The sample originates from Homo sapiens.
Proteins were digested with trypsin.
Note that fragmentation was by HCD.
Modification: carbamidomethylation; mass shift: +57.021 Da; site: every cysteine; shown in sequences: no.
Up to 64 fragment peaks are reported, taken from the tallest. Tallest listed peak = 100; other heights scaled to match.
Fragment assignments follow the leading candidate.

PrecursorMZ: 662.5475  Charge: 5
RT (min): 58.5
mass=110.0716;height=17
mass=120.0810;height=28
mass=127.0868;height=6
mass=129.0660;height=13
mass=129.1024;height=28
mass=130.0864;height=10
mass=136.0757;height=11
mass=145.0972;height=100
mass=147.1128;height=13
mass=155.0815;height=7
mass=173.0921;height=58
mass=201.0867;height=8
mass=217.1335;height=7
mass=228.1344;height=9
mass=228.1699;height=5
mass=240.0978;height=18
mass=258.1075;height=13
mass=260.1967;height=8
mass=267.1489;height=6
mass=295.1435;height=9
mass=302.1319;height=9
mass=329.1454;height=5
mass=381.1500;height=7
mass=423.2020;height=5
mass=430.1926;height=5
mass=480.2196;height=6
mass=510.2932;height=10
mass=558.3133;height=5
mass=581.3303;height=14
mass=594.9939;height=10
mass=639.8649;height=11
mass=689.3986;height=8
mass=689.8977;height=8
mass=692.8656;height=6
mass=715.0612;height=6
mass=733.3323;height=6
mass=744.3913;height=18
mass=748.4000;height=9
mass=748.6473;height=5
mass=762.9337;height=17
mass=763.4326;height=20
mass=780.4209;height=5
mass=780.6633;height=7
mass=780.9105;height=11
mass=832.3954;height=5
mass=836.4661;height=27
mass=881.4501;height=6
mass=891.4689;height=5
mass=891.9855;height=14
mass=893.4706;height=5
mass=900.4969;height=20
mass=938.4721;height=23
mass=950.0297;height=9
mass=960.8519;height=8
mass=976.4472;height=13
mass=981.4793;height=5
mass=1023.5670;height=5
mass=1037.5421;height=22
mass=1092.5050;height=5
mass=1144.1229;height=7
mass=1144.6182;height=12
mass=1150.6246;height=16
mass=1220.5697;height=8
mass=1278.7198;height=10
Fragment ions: 110.0716 immonium H, 120.0810 immonium F, 129.1024 y1-H2O, 130.0864 y1-NH3, 136.0757 immonium Y, 145.0972 a2, 147.1128 y1, 155.0815 b2-H2O, 173.0921 b2, 201.0867 internal-AE, 228.1344 internal-IN, 228.1699 internal-VK, 240.0978 internal-EQ-H2O, 258.1075 internal-EQ, 260.1967 y2, 267.1489 internal-FF-CO, 295.1435 internal-FF, 302.1319 b3, 329.1454 internal-AEQ, 381.1500 internal-NEH, 423.2020 internal-QFF, 430.1926 b4, 480.2196 internal-NEHV, 510.2932 y4, 581.3303 y5, 639.8649 y11^2+, 689.3986 y12^2+, 689.8977 y12^2+ 13C, 715.0612 y18^3+, 744.3913 y6, 762.9337 y13^2+, 763.4326 y13^2+ 13C, 836.4661 y14^2+, 881.4501 y7, 891.9855 y15-NH3^2+, 900.4969 y15^2+, 938.4721 y8, 950.0297 y16^2+, 1023.5670 y17^2+, 1037.5421 y9, 1092.5050 b10-NH3, 1144.1229 y20^2+, 1144.6182 y20^2+ 13C, 1150.6246 y10, 1278.7198 y11
Suggested sequence: TAEQINEHVSGPFVQFFVKIVGHYASYIK (prob. 99%)
PTMs: none | Chemical formula: C156H230N38O42 | Calculated mass: 3307.7030 Da | Precursor mass error: -0.6 ppm | Intensity explained: 83% | Backbone bonds with an ion: 21 of 28 | Source protein: DENN domain-containing protein 2D (DENND2D, Q9H6A0) | Protein's organism: Homo sapiens | Neutral mass: 3307.701 Da | Residues whose order the peaks leave open: T1-A2, I5-V9, S10-G11, S26-Y27